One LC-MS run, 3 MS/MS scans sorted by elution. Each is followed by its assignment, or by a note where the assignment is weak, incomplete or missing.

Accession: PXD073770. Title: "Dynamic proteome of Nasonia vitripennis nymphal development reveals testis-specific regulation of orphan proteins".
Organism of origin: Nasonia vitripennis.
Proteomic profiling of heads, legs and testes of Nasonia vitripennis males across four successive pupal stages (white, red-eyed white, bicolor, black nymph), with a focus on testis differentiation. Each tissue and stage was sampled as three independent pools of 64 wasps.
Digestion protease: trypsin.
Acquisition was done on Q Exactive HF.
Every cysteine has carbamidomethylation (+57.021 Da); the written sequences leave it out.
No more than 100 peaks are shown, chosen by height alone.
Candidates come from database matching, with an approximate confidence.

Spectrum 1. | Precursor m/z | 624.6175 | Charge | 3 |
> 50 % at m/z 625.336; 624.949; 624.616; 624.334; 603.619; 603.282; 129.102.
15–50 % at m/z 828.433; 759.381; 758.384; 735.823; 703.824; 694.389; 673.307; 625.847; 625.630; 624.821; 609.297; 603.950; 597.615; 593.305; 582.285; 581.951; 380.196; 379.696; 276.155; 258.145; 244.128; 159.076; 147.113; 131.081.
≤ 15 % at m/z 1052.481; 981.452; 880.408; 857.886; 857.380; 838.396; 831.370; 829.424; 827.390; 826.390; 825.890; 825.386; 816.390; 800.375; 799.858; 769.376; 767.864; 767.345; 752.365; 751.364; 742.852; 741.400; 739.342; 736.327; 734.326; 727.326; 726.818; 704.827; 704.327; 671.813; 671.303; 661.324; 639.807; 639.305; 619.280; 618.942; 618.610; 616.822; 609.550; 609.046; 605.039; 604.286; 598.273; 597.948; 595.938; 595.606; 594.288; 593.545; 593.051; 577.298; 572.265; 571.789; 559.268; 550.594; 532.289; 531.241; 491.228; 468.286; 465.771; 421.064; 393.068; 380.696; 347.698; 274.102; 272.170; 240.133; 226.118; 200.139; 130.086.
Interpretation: ASSVSFSLDSNNEEQEK as its M+1 isotope
Certainty: 0.55
Other candidates: none close
Ion assignments: 129.102 is y1-H2O, 130.086 is y1-NH3, 131.081 is a2, 147.113 is y1, 159.076 is b2, 258.145 is y2-H2O, 276.155 is y2, 618.610 is p-NH3^3, 618.942 is p-NH3^3 isotope, 619.280 is p-NH3^3 2nd isotope, 981.452 is b10

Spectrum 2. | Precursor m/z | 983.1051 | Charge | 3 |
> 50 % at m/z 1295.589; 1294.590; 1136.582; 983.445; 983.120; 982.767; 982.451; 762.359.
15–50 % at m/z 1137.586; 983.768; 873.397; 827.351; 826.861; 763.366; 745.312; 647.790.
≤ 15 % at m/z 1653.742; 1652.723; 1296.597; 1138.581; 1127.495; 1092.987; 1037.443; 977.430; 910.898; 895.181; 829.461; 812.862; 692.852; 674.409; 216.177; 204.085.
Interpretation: RDDETQKPSGSSGSGYPAGSGYPDSSQTK as its M+1 isotope
Certainty: 0.60
Other candidates: none close
Ion assignments: 647.790 is y13^2, 745.312 is b6, 762.359 is y7, 763.366 is y7 isotope, 826.861 is b16^2, 873.397 is b7, 910.898 is b18^2, 982.767 is p^3, 1037.443 is y22^2, 1092.987 is b22^2, 1294.590 is y13, 1295.589 is y13 isotope, 1296.597 is y13 2nd isotope, 1652.723 is b16

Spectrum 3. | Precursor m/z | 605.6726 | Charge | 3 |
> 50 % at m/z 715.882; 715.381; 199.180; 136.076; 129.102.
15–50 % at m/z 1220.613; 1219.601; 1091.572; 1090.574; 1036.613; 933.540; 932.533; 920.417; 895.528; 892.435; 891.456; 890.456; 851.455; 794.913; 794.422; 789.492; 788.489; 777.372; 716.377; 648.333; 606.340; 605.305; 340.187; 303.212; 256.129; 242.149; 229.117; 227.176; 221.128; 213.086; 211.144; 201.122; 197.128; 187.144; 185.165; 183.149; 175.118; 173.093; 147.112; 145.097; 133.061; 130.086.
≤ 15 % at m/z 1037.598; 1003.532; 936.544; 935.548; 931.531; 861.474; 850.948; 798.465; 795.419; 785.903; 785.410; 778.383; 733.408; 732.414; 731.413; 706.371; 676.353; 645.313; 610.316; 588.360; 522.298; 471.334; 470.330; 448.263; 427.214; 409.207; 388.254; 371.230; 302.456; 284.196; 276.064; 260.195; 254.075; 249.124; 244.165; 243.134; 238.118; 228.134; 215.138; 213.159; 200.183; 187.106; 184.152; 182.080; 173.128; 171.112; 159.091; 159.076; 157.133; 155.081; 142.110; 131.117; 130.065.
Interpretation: ILGTPIESIIETEDRK as its M+1 isotope
Certainty: 0.99
Other candidates: none close
Modifications: none; Cleavages seen: 12 of 15
Ion assignments: 129.102 is y1-H2O, 130.086 is y1-NH3, 147.112 is y1, 199.180 is a2, 200.183 is a2 isotope, 227.176 is b2, 238.118 is internal GTP-H2O, 256.129 is internal GTP, 284.196 is b3, 303.212 is y2, 340.187 is internal PIE, 427.214 is internal PIES, 610.316 is y10^2, 648.333 is y5, 706.371 is y12-H2O^2, 715.381 is y12^2, 715.882 is y12^2 isotope, 716.377 is y12^2 2nd isotope, 777.372 is y6, 778.383 is y6 isotope, 785.410 is y14-H2O^2, 794.422 is y14^2, 850.948 is y15^2, 851.455 is y15^2 isotope, 890.456 is y7, 891.456 is y7 isotope, 1003.532 is y8, 1090.574 is y9, 1091.572 is y9 isotope, 1219.601 is y10, 1220.613 is y10 isotope